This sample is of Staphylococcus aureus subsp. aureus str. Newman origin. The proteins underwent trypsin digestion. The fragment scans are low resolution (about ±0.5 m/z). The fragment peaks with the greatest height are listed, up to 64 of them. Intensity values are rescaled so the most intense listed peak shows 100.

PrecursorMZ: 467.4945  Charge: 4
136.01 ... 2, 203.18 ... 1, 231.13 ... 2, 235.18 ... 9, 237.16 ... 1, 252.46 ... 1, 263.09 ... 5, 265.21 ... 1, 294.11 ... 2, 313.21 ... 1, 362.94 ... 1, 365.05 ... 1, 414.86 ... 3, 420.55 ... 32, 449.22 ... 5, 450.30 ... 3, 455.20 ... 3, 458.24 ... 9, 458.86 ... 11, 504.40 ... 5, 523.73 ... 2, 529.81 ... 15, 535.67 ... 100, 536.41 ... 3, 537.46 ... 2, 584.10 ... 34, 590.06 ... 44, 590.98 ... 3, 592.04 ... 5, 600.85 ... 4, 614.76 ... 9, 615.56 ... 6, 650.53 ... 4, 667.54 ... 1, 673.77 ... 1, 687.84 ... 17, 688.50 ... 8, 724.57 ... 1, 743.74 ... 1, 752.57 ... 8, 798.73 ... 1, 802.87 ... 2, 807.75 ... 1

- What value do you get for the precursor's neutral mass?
  Taking the proton mass 1.00728 off the m/z and then multiplying by 4 gives 1865.949 Da.

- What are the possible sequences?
  VYTEDGK[Label:13C(6)15N(2)]IDNGYIHVK[Label:13C(6)15N(2)]
Conf.: very high, 99%

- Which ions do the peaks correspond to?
  535.67 -> y14+++; 590.06 -> y15+++; 584.10 -> y15-H2O+++; 420.55 -> y11+++; 687.84 -> y12++; 529.81 -> y14-H2O+++; 458.86 -> y12+++; 235.18 -> a2+; 752.57 -> y13++; 504.40 -> y4+; 263.09 -> b2+; 600.85 -> b11++; 136.01 -> imm(Y)

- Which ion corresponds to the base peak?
  The peak at m/z 535.67 is assigned to y14+++, which represents the last 14 residues (TEDGKIDNGYIHVK), charge 3+.

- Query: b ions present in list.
  b2 and b11.

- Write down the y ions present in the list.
  y4, y11, y12, y13, y14 and y15.

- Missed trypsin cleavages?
  No, none.